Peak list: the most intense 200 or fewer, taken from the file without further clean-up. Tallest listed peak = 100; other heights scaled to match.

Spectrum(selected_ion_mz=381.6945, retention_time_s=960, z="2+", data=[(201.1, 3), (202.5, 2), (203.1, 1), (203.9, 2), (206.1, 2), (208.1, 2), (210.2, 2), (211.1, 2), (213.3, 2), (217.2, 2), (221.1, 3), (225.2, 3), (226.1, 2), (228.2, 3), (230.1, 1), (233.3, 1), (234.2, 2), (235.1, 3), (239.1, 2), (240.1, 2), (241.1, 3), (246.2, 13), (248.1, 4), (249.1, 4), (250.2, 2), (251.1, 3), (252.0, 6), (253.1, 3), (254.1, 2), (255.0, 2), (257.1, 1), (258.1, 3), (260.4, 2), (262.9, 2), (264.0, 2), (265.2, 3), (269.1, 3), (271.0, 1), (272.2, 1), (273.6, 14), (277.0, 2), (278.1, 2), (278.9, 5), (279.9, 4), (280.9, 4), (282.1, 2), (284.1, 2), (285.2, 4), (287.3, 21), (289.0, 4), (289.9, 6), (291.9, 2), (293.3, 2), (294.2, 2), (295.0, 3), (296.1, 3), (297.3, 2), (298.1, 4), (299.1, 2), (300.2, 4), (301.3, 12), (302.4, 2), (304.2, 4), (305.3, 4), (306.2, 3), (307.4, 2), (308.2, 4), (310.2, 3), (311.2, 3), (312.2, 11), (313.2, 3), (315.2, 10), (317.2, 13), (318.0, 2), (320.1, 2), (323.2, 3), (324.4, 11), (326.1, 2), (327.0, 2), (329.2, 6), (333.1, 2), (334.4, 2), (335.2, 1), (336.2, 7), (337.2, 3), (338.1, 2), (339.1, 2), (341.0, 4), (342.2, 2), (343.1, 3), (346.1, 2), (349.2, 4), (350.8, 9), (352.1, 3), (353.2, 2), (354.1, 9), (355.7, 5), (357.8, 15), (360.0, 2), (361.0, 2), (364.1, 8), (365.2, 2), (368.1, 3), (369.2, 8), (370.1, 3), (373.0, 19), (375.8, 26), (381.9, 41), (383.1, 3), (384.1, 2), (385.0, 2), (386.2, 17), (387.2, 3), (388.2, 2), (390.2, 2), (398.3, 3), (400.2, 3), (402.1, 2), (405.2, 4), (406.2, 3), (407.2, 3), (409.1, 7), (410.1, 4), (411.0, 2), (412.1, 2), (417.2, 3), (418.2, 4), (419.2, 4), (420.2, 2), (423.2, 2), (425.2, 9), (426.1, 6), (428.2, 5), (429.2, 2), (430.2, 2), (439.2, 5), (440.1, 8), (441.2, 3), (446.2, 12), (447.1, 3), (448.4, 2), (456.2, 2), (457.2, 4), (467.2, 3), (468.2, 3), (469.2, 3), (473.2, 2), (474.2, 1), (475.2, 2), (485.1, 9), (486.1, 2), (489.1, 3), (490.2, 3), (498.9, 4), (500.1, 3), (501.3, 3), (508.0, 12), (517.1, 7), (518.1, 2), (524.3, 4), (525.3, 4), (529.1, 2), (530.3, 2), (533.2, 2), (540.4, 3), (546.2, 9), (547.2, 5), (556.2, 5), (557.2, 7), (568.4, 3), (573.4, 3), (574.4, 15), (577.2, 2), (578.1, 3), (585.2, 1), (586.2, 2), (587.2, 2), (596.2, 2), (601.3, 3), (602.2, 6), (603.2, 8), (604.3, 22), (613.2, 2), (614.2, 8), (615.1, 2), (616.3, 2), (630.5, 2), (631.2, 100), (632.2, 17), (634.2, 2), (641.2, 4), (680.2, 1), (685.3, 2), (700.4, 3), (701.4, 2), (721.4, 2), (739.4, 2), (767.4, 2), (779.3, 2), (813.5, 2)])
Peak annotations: 246.2 y2 +VK, 574.4 y5 +QEA, 631.2 y6 +G, 616.3 b6, 317.2 y3 or b3, 446.2 b4 or y4, 373.0 precursor-H2O 2+, 632.2 y6 isotope
Peptide candidates:
  MGQEAVK 0.99
Precursor mass error: +0.4 ppm
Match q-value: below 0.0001
From protein: 4-hydroxy-tetrahydrodipicolinate reductase (dapB, P42976)
Location: 17-23
Taxon: Bacillus subtilis
Observed mass: 761.374 Da

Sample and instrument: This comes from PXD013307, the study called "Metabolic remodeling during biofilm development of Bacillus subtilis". The sample was taken from Bacillus subtilis subsp. subtilis NCIB 3610 = ATCC 6051 = DSM 10. Sample conditions: strain: NCIB 3610; material: pellicle biofilm cells; time: 32 h. Digestion protease: trypsin. Fragmentation: HCD. Low-resolution MS/MS; allow 0.5 m/z on fragment masses.